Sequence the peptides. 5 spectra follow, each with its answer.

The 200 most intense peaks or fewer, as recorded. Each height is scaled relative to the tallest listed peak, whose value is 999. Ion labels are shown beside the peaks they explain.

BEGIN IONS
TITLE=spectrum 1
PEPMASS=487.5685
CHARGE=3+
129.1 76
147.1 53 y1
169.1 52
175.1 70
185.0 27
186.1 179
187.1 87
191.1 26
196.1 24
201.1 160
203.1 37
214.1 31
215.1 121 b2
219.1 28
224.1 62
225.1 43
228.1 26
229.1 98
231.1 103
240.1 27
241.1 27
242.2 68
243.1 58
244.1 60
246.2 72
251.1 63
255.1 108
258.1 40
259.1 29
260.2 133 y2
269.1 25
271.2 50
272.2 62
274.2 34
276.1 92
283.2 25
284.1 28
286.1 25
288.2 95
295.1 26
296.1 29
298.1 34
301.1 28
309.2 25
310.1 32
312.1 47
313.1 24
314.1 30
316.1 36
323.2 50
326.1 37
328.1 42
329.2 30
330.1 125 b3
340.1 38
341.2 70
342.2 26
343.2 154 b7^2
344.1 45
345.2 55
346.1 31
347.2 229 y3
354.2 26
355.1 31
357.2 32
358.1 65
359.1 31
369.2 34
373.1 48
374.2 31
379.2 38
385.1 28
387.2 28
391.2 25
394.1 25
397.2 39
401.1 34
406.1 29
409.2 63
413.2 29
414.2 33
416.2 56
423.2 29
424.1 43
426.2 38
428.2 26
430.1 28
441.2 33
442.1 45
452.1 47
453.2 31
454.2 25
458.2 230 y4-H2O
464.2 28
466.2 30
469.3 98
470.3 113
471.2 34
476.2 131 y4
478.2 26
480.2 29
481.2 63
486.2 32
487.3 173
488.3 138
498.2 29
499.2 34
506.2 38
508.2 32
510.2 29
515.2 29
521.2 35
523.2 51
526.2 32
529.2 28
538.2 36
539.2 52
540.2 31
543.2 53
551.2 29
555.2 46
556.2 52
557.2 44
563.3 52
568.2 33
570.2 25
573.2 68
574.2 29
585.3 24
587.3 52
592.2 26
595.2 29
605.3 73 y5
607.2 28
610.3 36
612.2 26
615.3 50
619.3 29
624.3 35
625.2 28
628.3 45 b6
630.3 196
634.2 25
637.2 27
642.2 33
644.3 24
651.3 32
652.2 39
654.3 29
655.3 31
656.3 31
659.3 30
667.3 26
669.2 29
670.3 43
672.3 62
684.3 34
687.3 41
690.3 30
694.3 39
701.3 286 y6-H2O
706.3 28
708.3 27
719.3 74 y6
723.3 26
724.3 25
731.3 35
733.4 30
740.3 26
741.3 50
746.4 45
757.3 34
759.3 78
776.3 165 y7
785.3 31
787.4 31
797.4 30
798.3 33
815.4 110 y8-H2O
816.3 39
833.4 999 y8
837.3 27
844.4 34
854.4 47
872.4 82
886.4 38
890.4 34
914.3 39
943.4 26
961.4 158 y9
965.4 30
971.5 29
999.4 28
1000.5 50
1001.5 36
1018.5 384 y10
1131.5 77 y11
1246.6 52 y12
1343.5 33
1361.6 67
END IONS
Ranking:
1. VDDLGKGGNEESLK | confident, 99%
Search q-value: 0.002
Residues whose order the peaks leave open: V1-D2

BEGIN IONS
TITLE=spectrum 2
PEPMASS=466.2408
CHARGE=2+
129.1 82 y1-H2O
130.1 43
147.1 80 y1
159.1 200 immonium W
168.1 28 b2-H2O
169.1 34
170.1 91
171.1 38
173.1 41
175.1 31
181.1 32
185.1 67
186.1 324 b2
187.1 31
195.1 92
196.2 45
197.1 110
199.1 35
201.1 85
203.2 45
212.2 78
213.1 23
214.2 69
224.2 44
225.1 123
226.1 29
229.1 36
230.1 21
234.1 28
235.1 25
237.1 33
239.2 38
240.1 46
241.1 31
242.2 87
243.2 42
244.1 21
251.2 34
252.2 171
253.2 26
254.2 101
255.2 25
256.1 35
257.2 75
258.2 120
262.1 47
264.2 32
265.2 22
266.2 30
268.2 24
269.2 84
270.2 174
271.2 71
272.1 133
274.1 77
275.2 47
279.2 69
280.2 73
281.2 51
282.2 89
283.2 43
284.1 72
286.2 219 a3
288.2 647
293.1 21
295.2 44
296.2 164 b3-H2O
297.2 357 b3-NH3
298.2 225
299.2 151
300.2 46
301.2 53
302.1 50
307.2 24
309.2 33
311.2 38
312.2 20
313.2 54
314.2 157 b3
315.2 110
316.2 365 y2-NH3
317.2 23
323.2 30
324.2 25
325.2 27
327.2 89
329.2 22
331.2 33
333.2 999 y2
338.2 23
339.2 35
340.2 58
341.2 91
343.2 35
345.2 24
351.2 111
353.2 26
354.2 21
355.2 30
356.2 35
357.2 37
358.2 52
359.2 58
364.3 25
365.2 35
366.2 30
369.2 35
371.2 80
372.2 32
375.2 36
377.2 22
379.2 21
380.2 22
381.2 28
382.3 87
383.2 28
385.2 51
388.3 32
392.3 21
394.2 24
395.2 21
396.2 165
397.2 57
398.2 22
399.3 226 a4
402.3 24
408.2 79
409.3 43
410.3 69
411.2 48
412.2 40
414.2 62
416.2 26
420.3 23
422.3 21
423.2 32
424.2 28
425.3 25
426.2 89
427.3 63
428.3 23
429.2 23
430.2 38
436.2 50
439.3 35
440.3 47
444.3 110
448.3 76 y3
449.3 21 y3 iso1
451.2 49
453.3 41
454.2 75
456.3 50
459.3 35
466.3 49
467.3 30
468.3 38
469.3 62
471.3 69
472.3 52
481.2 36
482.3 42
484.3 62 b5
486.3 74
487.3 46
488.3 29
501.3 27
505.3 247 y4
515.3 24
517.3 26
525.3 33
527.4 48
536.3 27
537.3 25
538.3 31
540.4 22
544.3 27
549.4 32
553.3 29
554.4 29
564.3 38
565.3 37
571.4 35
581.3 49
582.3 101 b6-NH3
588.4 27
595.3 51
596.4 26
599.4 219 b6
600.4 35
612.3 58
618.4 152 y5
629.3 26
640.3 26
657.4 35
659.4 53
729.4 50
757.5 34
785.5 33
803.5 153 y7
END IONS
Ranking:
1. KGQIGDWK | confident, 99%
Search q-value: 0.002
Residues whose order the peaks leave open: none

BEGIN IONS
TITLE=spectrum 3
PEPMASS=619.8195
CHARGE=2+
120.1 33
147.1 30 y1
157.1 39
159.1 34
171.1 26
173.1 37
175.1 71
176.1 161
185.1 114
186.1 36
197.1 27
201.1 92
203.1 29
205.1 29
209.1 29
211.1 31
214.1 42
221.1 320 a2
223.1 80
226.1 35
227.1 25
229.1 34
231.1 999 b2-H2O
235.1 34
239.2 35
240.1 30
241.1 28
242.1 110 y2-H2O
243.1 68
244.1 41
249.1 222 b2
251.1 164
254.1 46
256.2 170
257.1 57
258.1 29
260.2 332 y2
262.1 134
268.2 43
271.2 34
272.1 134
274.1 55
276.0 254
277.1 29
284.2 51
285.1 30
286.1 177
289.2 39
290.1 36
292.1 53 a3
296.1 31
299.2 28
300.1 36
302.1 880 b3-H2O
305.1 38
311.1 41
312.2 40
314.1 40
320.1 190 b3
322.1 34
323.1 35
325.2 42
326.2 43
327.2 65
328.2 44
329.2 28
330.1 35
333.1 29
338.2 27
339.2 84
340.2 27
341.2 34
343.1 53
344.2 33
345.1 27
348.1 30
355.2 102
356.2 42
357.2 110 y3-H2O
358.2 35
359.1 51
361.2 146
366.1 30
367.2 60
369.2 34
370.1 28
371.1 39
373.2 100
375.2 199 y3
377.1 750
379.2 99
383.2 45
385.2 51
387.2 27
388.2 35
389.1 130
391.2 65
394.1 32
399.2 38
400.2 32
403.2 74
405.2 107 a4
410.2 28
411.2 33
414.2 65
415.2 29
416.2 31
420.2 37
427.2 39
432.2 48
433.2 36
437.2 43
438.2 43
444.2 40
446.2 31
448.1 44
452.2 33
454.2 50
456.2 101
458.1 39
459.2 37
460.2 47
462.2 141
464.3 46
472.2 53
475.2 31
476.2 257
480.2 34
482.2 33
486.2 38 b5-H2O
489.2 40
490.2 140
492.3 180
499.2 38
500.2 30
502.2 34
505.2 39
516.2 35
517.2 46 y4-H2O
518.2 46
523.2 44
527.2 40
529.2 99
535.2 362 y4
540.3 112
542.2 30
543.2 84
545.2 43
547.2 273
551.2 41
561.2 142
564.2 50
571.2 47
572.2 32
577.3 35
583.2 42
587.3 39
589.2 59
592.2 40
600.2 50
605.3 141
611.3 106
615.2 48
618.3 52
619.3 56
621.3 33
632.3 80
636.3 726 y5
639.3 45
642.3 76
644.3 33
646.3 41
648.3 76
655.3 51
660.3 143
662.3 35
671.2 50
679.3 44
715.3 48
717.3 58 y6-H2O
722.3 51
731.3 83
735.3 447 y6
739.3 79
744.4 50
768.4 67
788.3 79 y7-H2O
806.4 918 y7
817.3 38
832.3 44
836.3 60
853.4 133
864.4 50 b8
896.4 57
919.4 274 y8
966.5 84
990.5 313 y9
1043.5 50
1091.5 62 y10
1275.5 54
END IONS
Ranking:
1. FTAIAVTC(+57.02)DIK | confident, 99%
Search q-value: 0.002
Residues whose order the peaks leave open: none

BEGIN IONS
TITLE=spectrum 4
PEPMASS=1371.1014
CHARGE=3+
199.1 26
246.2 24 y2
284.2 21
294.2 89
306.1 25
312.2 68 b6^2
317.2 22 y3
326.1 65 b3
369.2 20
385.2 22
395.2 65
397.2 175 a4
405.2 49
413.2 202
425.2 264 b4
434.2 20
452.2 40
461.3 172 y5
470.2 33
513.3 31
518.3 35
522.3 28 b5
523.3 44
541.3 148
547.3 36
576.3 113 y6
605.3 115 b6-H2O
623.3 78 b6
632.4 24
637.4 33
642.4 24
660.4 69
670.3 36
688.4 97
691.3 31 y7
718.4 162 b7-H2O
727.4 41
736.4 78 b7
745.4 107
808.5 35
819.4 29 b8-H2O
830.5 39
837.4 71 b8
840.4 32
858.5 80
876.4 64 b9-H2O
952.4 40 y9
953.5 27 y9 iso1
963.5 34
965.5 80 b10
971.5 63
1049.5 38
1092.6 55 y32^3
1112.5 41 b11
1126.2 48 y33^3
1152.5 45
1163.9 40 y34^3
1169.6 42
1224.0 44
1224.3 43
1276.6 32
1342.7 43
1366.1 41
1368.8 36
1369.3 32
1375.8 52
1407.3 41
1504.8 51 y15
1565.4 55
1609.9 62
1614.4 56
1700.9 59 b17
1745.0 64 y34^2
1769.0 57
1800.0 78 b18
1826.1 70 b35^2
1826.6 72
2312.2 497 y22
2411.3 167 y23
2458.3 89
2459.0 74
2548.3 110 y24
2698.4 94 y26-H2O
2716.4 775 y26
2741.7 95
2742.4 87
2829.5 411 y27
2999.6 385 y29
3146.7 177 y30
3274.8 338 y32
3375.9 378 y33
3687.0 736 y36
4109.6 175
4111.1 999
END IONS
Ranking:
1. (-17.03)-QVDVPTLTGAFGILPAHVPTLQVLRPGVVTVFNDDGSAVK | confident, 99%
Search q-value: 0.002
Residues whose order the peaks leave open: Q1-D3, G9-A10, G12-I13, P15-A16, P19-R25, P26-V31, F32-N33, G36-S37, V39-K40

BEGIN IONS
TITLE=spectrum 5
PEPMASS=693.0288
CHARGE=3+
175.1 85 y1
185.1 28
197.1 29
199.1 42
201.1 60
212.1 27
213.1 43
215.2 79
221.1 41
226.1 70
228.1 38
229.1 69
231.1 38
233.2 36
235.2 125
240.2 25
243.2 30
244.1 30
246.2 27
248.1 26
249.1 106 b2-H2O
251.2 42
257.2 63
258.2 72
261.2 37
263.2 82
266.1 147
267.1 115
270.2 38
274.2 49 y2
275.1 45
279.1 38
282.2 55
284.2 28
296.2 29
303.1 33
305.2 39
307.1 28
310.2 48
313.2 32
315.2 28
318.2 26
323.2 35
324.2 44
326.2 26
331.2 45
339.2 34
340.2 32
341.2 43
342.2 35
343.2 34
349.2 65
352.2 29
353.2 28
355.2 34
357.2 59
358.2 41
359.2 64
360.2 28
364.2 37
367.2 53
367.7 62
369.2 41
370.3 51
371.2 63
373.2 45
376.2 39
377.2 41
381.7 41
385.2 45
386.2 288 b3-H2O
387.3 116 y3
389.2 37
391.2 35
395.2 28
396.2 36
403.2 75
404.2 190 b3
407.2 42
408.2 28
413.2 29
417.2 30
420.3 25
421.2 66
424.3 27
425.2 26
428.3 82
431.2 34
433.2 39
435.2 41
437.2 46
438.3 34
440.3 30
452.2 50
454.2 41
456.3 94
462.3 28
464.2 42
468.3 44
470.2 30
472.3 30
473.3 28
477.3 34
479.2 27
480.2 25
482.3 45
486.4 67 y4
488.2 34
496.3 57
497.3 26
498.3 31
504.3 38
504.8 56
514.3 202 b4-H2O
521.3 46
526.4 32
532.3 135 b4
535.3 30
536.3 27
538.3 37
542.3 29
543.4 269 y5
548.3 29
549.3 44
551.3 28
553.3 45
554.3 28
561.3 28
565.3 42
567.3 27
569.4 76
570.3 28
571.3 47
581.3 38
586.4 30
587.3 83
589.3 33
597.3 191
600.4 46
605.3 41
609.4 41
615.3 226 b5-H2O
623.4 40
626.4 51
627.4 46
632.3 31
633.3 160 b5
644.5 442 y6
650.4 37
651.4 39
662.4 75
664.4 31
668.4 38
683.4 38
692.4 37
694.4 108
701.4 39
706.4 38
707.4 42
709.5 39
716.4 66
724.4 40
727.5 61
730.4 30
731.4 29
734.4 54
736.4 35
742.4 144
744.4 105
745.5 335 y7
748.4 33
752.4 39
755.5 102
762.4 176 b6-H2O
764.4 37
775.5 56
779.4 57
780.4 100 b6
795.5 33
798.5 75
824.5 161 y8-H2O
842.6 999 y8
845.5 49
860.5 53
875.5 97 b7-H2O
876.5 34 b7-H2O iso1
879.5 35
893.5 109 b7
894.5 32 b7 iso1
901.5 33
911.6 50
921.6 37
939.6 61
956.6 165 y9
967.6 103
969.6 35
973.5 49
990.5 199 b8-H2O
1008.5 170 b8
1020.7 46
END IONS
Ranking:
1. EHHQTFLDLNPTTGVIVR | confident, 99%
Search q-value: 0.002
Residues whose order the peaks leave open: E1-H3

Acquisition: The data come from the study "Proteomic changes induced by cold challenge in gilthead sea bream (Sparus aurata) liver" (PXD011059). The sample comes from Sparus aurata. Peptides were generated by digestion with trypsin. Spectra were acquired on Q-Tof Ultima. Fragments were measured at unit resolution, so match them within 0.5 m/z.